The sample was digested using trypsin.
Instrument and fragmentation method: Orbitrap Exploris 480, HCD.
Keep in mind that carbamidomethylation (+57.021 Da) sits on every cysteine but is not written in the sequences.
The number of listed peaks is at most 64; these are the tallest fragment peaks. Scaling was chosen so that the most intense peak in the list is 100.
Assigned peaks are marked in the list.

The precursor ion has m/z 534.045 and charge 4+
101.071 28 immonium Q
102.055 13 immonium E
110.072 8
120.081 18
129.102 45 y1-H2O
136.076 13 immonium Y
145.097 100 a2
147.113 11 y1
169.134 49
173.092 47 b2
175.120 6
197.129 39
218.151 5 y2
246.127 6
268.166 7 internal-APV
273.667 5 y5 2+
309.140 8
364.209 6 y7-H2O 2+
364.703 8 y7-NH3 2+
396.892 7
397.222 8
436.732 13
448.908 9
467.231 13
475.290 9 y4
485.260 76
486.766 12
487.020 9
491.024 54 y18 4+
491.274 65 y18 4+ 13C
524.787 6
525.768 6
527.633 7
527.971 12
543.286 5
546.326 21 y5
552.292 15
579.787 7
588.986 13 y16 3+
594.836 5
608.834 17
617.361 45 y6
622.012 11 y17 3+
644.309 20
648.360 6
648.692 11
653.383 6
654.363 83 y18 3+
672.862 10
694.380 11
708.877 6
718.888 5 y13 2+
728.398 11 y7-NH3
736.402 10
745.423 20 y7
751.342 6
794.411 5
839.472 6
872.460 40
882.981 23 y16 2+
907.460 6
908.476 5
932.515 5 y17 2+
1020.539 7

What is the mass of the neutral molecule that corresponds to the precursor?
2132.151 Da, from (m/z − 1.00728) × 4.

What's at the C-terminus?
Lysine, written K.

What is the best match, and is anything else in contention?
{"TAPVAEKAKDYTLQAAEKAK": "very high"}